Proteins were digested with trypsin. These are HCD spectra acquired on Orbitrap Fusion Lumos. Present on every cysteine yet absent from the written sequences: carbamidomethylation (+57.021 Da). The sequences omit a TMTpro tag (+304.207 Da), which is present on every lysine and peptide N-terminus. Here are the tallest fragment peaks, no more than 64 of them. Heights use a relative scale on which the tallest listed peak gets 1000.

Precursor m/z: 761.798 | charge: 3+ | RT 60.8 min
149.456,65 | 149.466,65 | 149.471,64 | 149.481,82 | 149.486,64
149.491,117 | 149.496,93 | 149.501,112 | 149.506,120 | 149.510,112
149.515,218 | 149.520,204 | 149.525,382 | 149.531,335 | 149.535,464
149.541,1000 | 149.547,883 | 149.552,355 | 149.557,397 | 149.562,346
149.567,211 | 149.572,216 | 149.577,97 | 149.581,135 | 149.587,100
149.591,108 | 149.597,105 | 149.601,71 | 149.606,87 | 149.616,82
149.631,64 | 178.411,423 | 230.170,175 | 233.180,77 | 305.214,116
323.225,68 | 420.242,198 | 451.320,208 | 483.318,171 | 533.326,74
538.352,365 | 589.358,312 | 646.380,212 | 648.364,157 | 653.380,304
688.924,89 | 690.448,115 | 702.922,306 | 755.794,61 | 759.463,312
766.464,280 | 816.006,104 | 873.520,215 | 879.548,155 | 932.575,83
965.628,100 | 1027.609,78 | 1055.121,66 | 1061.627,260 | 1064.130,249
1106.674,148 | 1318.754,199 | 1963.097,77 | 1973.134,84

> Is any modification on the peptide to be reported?
No modification to report.

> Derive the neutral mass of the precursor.
Evaluating 3 × (m/z − 1.00728) gives 2282.372 Da.

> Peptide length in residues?
It contains 12 residues.

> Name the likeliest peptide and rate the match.
DIKPDNLLLDSK
Est. probability: 99%

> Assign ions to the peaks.
y2	538.352
b5^2	589.358
b8^2	759.463
b7^2	702.922
y3	653.380
y4	766.464
b10^2	873.520
b6^2	646.380
y1	451.320
y9	1318.754
b1	420.242
b3^2	483.318
y5	879.548
y7	1106.674
cleaved tag	305.214
b9^2	816.006
b3	965.628
y11^2	932.575
b2	533.326
precursor-18^3	755.794

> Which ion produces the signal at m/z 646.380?
Assignment for m/z 646.380: b6^2, i.e. the first 6 residues (DIKPDN), charge 2+.